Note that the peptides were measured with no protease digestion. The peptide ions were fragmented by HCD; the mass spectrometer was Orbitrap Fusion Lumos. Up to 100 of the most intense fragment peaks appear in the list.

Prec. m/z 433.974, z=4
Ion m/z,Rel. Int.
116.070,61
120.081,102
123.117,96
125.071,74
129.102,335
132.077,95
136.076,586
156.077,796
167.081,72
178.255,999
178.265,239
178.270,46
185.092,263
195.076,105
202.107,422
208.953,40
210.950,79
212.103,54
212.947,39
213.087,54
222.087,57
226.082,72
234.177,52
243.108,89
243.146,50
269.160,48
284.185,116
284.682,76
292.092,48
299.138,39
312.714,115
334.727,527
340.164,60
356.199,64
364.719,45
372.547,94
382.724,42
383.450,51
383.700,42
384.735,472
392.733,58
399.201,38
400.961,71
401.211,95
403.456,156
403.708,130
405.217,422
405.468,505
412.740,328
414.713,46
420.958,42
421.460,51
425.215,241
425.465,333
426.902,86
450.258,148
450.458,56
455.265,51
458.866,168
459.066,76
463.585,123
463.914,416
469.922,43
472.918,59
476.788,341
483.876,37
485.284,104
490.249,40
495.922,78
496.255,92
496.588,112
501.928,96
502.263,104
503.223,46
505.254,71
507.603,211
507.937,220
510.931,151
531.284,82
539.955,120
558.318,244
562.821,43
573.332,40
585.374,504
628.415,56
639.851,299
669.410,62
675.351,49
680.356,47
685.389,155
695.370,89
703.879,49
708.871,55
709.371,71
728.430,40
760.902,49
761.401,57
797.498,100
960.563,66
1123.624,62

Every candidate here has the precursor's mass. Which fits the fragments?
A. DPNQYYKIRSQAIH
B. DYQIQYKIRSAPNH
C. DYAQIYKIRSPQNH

The answer is DPNQYYKIRSQAIH, option A.

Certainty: firm, 99%
Interpreted peaks: Imm-Y (136.08), y1 (156.08), a2 (185.09), b2-H2O (195.08), b2 (213.09), y2 (269.16), a3 (299.14), internal PNQ (340.16), y6^2 (356.20), y9^3 (372.55), y13^4 (405.22), y13^4 iso1 (405.47), y7^2 (412.74), y10^3 (426.90), y8^2 (476.79), internal IRSQ (485.28), internal PNQY (503.22), y12^3 (507.60), y12^3 iso1 (507.94), y13^3 (539.96), y9^2 (558.32), y10^2 (639.85), y11-NH3^2 (695.37), y11^2 (703.88), y12^2 (760.90), y12^2 iso1 (761.40)